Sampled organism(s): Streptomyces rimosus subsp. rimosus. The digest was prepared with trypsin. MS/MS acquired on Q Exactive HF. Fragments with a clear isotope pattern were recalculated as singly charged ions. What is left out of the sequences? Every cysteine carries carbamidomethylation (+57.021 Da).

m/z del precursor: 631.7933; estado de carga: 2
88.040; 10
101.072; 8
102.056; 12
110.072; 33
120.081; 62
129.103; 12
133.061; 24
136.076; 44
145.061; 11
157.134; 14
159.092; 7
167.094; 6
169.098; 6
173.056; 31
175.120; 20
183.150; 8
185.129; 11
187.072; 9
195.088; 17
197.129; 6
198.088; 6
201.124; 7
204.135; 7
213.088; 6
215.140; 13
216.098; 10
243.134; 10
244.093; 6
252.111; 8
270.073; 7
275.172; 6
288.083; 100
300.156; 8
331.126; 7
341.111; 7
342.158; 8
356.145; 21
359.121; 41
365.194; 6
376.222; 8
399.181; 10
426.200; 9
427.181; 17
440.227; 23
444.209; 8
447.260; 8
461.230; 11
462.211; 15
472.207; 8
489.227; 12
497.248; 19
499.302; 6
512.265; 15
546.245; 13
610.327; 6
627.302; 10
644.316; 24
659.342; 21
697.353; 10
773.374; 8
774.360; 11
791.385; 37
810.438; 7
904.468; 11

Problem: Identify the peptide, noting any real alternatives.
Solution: DGDALFFGHGLN
ID confidence: confident, 99%

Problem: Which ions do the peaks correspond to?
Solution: y1+ (133.06), y4+ (440.23), y5+ (497.25), y6+ (644.32), y7+ (791.39), y8+ (904.47), b2+ (173.06), b3+ (288.08), b4+ (359.12), b5+ (472.21), y7-NH3+ (774.36), b3-H2O+ (270.07), b4-H2O+ (341.11), a1+ (88.04), a2+ (145.06), a4+ (331.13), a5+ (444.21), internal-AL-CO (157.13), internal-GH-CO (167.09), internal-AL (185.13), internal-DA (187.07), internal-GH (195.09), internal-GDA (244.09), internal-GHG (252.11), internal-DAL (300.16), internal-FGH (342.16), internal-GHGL (365.19), internal-FGHG (399.18), internal-FFGH (489.23), immonium H (110.07), immonium F (120.08)

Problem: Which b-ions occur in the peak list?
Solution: b2, b3, b4 and b5.